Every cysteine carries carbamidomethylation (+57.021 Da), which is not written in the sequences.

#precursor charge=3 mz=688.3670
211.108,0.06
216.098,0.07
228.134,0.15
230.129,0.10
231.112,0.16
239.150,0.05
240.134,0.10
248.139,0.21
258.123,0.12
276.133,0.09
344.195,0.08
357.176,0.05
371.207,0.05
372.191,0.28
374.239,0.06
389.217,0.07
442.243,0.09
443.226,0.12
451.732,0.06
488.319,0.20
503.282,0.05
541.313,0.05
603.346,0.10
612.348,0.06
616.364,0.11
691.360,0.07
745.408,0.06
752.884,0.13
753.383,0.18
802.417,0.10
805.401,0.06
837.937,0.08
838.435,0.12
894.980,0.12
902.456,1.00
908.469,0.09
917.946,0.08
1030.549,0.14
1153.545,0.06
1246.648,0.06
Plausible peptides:
#1 QFLAVASTSQKPSDDVLTR - 99%
Elemental formula: C89H147N25O31; Mass error: +4.7 ppm; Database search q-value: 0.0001; Protein match: CAP, adenylate cyclase-associated protein 1 (yeast) (CAP1, A0A671UB66)
Matched peaks: 216.098 is int. SQ, 248.139 is a2, 258.123 is b2-H2O, 276.133 is b2, 344.195 is int. SQK, 371.207 is b3-H2O, 372.191 is b3-NH3, 389.217 is b3, 442.243 is b4-H2O, 443.226 is b4-NH3, 451.732 is y8²⁺, 488.319 is y4, 541.313 is b5-H2O, 603.346 is y5, 612.348 is b6-H2O, 752.884 is y14²⁺, 753.383 is y14²⁺+i, 802.417 is y15²⁺, 805.401 is y7, 902.456 is y8, 1030.549 is y9
Probably co-isolated: VQVERDPEAEYEIENLK (3+, m/z 687.68): 228.134 is b2, 374.239 is y3, 503.282 is y4, 616.364 is y5, 745.408 is y6, 908.469 is y7, 1153.545 is b10

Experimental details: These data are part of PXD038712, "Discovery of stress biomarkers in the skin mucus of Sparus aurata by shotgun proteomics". The specimen is from Sparus aurata. The sample: material: skin mucus; treatment: hypoxia. The digest was prepared with trypsin. Instrument | Q Exactive.